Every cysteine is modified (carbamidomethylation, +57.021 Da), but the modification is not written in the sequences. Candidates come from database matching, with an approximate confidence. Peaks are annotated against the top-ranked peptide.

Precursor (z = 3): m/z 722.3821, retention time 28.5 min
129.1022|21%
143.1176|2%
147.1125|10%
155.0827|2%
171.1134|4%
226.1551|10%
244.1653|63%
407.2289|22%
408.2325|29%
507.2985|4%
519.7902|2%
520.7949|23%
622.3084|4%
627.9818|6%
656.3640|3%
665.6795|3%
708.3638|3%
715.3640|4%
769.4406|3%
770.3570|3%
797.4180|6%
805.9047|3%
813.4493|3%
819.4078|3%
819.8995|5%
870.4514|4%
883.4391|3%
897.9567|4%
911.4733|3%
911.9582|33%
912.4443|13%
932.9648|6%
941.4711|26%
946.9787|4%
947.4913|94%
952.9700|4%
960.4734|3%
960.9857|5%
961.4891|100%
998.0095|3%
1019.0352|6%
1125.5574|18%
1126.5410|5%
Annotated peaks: 147.11 [y1]; 244.17 [y2]; 813.45 [y9]; 407.23 [y9 2+]; 520.79 [y11 2+]; 656.36 [y13 2+]; 941.47 [y18 2+]; 627.98 [y18 3+]; 998.01 [y19 2+]; 665.68 [y19 3+]; 171.11 [b2]; 1125.56 [b10]; 883.44 [b17 2+]; 911.96 [b18 2+]; 961.49 [b19 2+]; 129.10 [y1-H2O]; 226.16 [y2-H2O]; 932.96 [y18-NH3 2+]; 708.36 [b7-NH3]; 952.97 [b19-NH3 2+]; 143.12 [a2]
Best hit: GLLPSQEERDARPASSAGVPK (90%)
Modifications: none | Elemental formula: C91H153N29O32 | Share of listed intensity explained: 64% | Taxon: Mus musculus | Residues whose order the peaks leave open: G1-L2, P4-E8, R9-D10, A11-R12, P13-A17

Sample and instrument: Organisms in this study: Homo sapiens and Mus musculus. Recorded for this sample: strain: C57BL/6; material: cerebellum; genotype: wild type; extract: whole tissue lysate (8 M urea); method: Orbitrap Exploris 480. The protein sample was treated with trypsin for digestion. Ions fragmented via HCD.